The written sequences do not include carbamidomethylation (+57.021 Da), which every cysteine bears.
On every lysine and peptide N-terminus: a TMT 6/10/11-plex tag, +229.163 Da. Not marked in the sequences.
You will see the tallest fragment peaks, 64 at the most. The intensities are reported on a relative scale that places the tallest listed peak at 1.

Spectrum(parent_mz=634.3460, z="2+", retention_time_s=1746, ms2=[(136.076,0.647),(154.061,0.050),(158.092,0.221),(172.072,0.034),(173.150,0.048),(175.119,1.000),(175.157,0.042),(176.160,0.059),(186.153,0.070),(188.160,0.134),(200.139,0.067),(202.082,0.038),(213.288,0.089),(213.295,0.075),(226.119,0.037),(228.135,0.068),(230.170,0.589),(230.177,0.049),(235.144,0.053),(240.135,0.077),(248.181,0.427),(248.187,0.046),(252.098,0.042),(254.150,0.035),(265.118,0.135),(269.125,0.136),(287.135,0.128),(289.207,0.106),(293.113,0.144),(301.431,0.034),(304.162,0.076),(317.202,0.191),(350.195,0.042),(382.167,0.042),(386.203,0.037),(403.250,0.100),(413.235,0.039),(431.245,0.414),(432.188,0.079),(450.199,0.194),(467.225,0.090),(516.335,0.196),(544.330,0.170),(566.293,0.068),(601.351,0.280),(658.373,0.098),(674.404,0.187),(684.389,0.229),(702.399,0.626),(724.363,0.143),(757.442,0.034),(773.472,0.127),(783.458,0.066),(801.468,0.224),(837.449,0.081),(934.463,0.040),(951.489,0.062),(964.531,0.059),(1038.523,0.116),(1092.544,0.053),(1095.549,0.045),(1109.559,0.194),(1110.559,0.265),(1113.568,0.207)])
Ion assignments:
175.119 y1
136.076 imm(Y)
702.399 b5
230.170 cleaved tag
431.245 b2
601.351 b4
684.389 b5-H2O
801.468 b6
158.092 y1-NH3
516.335 a3
450.199 y3-NH3
317.202 b1
674.404 a5
544.330 b3
293.113 YE internal
724.363 y6
265.118 YE-CO internal
287.135 y2-NH3
773.472 a6
289.207 a1
403.250 a2
467.225 y3
837.449 y7
304.162 y2
228.135 NI internal
566.293 y4
200.139 NI-CO internal
783.458 b6-H2O
951.489 y8
964.531 b7
934.463 y8-NH3
413.235 b2-H2O
386.203 NIGT internal
Sequence: SNIGTVYER
Certainty: 99%
Mods: only the fixed ones
Calculated monoisotopic mass: 1266.6771 Da
From protein: MAP kinase-activating death domain protein (Madd, Q80U28)
Species: Mus musculus

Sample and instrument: Sample species: Mus musculus. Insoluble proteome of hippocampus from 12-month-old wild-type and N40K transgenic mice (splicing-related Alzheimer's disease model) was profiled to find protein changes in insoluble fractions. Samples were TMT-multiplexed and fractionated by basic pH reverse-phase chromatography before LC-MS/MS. Conditions of this sample: run type: fraction series; material: hippocampus; time: 12 months of age; extract: RIPA-insoluble fraction (8 M urea, 2% SDS); tmt mix: wild type and N40K transgenic; fraction: 35. Proteolysis was carried out with trypsin. How were the spectra acquired? On Q Exactive HF, using HCD.